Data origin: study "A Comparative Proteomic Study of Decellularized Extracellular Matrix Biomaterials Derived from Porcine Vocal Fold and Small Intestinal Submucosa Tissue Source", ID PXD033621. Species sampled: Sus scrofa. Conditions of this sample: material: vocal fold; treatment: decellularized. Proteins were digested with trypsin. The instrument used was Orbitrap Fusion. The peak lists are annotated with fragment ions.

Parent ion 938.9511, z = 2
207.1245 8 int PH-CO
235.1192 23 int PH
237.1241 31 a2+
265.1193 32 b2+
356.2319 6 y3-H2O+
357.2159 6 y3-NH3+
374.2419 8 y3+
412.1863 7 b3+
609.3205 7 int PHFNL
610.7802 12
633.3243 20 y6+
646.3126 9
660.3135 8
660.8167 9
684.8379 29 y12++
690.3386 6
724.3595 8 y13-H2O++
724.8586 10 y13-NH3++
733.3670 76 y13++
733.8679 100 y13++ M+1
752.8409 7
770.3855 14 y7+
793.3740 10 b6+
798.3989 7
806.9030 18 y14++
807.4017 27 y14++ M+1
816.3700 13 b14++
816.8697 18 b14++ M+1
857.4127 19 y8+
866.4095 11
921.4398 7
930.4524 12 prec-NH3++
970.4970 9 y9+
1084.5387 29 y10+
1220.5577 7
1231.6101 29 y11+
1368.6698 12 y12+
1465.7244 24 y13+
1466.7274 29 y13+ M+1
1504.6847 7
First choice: TYFPHFNLSHGSDQVK [0.99]
Chemical formula: C86H121N23O25 | Share of listed intensity explained: 88% | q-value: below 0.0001 | Order taken from the database: T1-Y2, G11-D13, V15-K16